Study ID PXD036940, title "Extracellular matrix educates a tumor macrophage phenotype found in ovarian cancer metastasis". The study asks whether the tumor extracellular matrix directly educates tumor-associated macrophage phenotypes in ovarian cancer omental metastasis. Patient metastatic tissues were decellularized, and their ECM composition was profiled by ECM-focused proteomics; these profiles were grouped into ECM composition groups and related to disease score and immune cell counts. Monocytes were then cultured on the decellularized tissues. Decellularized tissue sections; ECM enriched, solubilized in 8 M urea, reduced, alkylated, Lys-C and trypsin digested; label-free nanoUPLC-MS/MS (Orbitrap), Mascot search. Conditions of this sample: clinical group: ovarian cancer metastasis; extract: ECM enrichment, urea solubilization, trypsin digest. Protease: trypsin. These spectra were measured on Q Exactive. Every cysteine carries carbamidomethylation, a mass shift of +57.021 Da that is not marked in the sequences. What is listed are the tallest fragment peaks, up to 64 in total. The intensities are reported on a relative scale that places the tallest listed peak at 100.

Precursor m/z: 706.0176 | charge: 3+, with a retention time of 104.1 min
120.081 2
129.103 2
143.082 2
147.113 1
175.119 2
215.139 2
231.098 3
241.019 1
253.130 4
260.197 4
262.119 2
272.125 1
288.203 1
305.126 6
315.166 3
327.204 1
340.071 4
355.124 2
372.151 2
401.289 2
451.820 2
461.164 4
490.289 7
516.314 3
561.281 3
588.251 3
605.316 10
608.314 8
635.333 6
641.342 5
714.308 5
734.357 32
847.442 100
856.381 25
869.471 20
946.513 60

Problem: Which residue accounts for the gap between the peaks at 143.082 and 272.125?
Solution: The distance between the peaks is 129.043, which fits the residue mass of glutamate (E), 129.043.

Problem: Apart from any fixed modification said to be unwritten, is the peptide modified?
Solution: Yes. The peptide carries the following: carbamylation on the N-terminus.

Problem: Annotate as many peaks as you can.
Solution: 129.103 is y1-H2O, 143.082 is b1, 147.113 is y1, 231.098 is int. TE, 260.197 is y2, 272.125 is b2, 315.166 is int. SNL, 327.204 is int. NLV, 372.151 is int. ENQ, 490.289 is y4, 605.316 is y5, 734.357 is y6, 847.442 is y7, 856.381 is b7, 946.513 is y8

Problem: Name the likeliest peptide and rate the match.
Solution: (+43.01)-VENQENVSNLVIEDTELK [high, 85%]

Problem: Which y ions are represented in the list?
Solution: y1, y2, y4, y5, y6, y7 and y8.

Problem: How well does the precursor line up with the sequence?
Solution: Theoretical m/z = 706.0183, thus error = -1.0 ppm.